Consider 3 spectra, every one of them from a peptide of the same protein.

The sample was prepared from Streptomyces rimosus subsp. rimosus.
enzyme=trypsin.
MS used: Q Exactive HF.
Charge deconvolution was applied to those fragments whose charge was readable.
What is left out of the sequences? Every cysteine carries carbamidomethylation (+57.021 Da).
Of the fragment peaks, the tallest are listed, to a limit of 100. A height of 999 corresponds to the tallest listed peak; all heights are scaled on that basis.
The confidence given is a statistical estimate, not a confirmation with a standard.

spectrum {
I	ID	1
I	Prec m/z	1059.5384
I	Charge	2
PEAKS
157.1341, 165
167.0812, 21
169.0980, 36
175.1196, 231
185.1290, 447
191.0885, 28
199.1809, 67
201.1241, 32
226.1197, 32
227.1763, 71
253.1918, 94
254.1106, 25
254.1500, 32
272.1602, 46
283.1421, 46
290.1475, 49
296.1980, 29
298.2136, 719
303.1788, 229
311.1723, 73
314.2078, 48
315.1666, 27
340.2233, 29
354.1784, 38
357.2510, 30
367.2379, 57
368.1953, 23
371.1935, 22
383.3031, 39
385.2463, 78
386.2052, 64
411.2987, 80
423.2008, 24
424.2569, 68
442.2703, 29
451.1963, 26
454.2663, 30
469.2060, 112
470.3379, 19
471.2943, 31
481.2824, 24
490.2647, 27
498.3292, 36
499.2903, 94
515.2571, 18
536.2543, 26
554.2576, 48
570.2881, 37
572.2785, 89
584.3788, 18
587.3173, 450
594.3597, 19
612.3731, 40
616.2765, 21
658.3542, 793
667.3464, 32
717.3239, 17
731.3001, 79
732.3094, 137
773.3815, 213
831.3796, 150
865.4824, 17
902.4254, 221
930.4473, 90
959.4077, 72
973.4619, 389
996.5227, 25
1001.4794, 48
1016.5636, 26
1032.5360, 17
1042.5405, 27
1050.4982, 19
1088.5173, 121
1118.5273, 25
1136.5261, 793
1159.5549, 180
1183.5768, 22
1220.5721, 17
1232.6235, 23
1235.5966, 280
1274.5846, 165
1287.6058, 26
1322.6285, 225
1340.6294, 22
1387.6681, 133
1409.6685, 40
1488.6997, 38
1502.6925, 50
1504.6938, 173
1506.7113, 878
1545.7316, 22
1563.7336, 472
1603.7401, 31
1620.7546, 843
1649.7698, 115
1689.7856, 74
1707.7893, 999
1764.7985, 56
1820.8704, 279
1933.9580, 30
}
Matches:
1) AIILSGGPSSVYAEDAPSLDR (99%)
Matched peaks: 1707.7893 [y17]; 1506.7113 [y14]; 1620.7546 [y16]; 658.3542 [y6]; 1136.5261 [y10]; 298.2136 [b3]; 1563.7336 [y15]; 587.3173 [y5]; 185.1290 [b2]; 973.4619 [y9]; 1235.5966 [y11]; 1820.8704 [y18]; 175.1196 [y1]; 1322.6285 [y12]; 902.4254 [y8]; 773.3815 [y7]; 157.1341 [a2]; 411.2987 [b4]; 1689.7856 [y17-H2O]; 227.1763 [int II]; 199.1809 [int II-CO]; 386.2052 [y3-NH3]; 290.1475 [y2]; 314.2078 [int ILS]; 612.3731 [b7]; 1409.6685 [y13]; 383.3031 [a4]; 1488.6997 [y14-H2O]; 570.2881 [y5-NH3]; 498.3292 [b5]; 169.0980 [int AP]; 201.1241 [int LS]; 1603.7401 [y16-NH3]; 1933.9580 [y19]; 296.1980 [int ILS-H2O]; 315.1666 [int LSGG]; 490.2647 [y4]; 1545.7316 [y15-H2O]; 371.1935 [int PSSV]; 470.3379 [a5]; 594.3597 [b7-H2O]; 584.3788 [a7]; 865.4824 [b10-H2O]

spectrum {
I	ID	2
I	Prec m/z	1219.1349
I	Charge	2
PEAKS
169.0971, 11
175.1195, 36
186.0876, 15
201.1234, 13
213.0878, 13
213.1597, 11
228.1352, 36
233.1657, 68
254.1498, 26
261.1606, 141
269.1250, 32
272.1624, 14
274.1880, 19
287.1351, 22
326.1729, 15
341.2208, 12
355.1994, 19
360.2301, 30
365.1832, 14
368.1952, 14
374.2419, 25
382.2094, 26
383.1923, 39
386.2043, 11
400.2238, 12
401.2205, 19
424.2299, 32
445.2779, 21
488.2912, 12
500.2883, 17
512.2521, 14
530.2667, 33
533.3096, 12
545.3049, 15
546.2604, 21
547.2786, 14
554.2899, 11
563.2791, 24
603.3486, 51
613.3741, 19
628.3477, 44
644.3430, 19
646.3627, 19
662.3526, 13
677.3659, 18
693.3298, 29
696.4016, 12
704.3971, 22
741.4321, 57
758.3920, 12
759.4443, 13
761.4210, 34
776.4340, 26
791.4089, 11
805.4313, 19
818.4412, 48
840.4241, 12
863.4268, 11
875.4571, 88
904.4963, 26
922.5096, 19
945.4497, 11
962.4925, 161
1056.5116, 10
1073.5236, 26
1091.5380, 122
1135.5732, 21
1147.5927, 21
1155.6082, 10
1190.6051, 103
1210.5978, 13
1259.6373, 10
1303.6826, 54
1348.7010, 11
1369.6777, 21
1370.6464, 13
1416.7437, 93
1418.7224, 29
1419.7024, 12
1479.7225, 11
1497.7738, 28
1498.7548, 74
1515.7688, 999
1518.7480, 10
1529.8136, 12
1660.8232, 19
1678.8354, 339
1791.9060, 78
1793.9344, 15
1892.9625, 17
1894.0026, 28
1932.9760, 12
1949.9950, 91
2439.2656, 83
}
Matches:
1) FLVQGTLYPDIVESGGGTGTANIK (99%)
Matched peaks: 1515.7688 [y16]; 1678.8354 [y17]; 962.4925 [y11]; 261.1606 [b2]; 1091.5380 [y12]; 1190.6051 [y13]; 1949.9950 [y20]; 875.4571 [y10]; 1791.9060 [y18]; 1498.7548 [y16-NH3]; 233.1657 [a2]; 741.4321 [b7-H2O]; 1303.6826 [y14]; 603.3486 [y6]; 818.4412 [y9]; 628.3477 [b6-H2O]; 228.1352 [int VQ]; 761.4210 [y8]; 269.1250 [int QGT-H2O]; 360.2301 [b3]; 1418.7224 [y15]; 1497.7738 [y16-H2O]; 254.1498 [int GTL-H2O]; 904.4963 [b8-H2O]; 1073.5236 [y12-H2O]; 374.2419 [y3]; 704.3971 [y7]; 287.1351 [int QGT]; 445.2779 [y4]; 1660.8232 [y17-H2O]; 646.3627 [b6]; 922.5096 [b8]; 1892.9625 [y19]; 326.1729 [int PDI]; 545.3049 [b5]; 186.0876 [int QG]; 272.1624 [int GTL]; 759.4443 [b7]; 213.0878 [int PD]; 400.2238 [int QGTL]; 1932.9760 [y20-NH3]; 341.2208 [int LVQ]; 758.3920 [y16²⁺]; 488.2912 [b4]; 386.2043 [int VQGT]; 213.1597 [int LV]

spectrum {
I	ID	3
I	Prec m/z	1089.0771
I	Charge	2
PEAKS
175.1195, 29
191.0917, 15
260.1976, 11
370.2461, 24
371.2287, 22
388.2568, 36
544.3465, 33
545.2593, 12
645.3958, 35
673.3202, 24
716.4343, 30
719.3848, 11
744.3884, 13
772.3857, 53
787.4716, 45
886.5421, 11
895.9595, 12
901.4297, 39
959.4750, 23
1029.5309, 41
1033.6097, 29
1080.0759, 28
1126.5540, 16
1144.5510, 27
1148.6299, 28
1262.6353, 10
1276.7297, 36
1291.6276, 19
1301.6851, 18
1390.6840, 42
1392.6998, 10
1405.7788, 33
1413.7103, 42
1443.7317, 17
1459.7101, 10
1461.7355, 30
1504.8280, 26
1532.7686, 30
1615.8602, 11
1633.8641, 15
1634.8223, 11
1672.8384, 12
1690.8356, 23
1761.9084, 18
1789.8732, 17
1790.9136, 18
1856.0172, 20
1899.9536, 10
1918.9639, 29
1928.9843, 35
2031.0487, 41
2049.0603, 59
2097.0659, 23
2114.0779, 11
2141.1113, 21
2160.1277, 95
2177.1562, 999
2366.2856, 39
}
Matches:
1) KGETEQVEKDFVAATGVQLK (99%)
Matched peaks: 2177.1562 [parent]; 2049.0603 [y19]; 772.3857 [b7]; 787.4716 [y8]; 1390.6840 [b12]; 2031.0487 [b19]; 1029.5309 [b9]; 901.4297 [b8]; 1276.7297 [y12]; 388.2568 [y3]; 645.3958 [y6]; 544.3465 [y5]; 1405.7788 [y13]; 1461.7355 [b13]; 1532.7686 [b14]; 716.4343 [y7]; 1033.6097 [y10]; 1148.6299 [y11]; 1080.0759 [parent-H2O²⁺]; 1144.5510 [b10]; 1504.8280 [y14]; 370.2461 [y3-H2O]; 673.3202 [b6]; 959.4750 [b18²⁺]; 1690.8356 [b16]; 371.2287 [y3-NH3]; 1291.6276 [b11]; 1443.7317 [b13-H2O]; 1126.5540 [b10-H2O]; 744.3884 [a7]; 545.2593 [b5]; 1672.8384 [b16-H2O]; 260.1976 [y2]; 886.5421 [y9]; 1615.8602 [y15-NH3]; 1899.9536 [b18-H2O]

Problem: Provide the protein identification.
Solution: GMP synthase [glutamine-hydrolyzing] (guaA, A0ABY3Z181).

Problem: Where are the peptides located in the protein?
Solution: AIILSGGPSSVYAEDAPSLDR (56-76), KGETEQVEKDFVAATGVQLK (263-282), FLVQGTLYPDIVESGGGTGTANIK (335-358).

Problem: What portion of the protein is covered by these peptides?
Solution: 12% (65 of 528 residues).